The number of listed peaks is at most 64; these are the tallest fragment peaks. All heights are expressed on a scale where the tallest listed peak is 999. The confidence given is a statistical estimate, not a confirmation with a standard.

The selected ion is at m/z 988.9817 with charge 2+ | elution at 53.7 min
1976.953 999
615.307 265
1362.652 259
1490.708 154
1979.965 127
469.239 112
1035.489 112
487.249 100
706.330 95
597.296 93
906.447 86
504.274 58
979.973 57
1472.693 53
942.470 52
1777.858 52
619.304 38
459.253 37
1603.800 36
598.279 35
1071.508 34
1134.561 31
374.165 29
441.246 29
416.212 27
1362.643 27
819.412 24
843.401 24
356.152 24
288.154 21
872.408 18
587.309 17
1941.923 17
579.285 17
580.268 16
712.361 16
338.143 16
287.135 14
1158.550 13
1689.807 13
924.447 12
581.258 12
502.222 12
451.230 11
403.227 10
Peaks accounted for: y4 (403.227), y6 (619.304), y7 (706.330), y8 (819.412), y9 (906.447), y10 (1035.489), y11 (1134.561), y13 (1362.652), y14 (1490.708), y15 (1603.800), y17 (1777.858), b3 (287.135), b4 (374.165), b5 (487.249), b6 (615.307), b7 (712.361), b8 (843.401), b9 (942.470), b10 (1071.508), b11 (1158.550), y14-H2O (1472.693), b4-H2O (356.152), b5-H2O (469.239), b6-H2O (597.296), b6-NH3 (598.279), b9-H2O (924.447), a5 (459.253), a6 (587.309), p-H2O++ (979.973), p (1976.953), internal SSI (288.154), internal QSSI (416.212)
Interpretation: AQSSIQPMVESISSEGQAK - confident
Modified residues: none; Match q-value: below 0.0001; Stretches of unproven order: A1-Q2, S14-E15, G16-K19

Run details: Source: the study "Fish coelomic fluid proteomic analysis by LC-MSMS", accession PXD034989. Enzymatic digestion was performed using trypsin. Acquired on timsTOF Pro.